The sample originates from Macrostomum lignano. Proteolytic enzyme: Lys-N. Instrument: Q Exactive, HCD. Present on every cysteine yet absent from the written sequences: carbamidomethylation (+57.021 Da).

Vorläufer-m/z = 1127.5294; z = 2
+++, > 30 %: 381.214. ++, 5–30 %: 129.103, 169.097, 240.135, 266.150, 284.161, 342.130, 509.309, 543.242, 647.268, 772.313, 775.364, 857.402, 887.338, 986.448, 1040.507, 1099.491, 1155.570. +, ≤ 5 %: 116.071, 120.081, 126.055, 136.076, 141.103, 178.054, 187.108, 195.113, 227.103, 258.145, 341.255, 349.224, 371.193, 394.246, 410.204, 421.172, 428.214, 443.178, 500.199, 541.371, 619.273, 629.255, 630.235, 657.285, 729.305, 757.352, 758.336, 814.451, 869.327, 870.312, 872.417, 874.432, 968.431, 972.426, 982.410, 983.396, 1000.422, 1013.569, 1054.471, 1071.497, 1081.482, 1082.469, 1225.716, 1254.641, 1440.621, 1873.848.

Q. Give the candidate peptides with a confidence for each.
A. (+42.01)-AEKGDNDDLVPEDTGFKPPAP
Confidence: 0.99

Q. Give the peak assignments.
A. 116.071: y1, 187.108: y2, 284.161: y3, 381.214: y4, 509.309: y5, 814.451: y8, 1155.570: y11, 1254.641: y12, 371.193: b3, 428.214: b4, 543.242: b5, 657.285: b6, 772.313: b7, 887.338: b8, 1000.422: b9, 1099.491: b10, 1440.621: b13, 1873.848: b17, 169.097: y2-H2O, 266.150: y3-H2O, 1040.507: y10-H2O, 410.204: b4-H2O, 869.327: b8-H2O, 870.312: b8-NH3, 982.410: b9-H2O, 983.396: b9-NH3, 1081.482: b10-H2O, 1082.469: b10-NH3, 972.426: a9, 1071.497: a10, 195.113: internal PP, 227.103: internal PE, 240.135: internal EK-H2O, 258.145: internal EK, 342.130: internal PED, 394.246: internal KPPA, 421.172: internal DTGF, 443.178: internal PEDT, 500.199: internal PEDTG, 647.268: internal PEDTGF, 120.081: immonium F

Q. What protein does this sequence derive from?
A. Transmembrane protein (A0A1I8JL64), residues 2 to 22; number of other genes with the same peptide: 4.

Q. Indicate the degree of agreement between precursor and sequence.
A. By calculation the m/z is 1127.5291, which means an error of +0.2 ppm.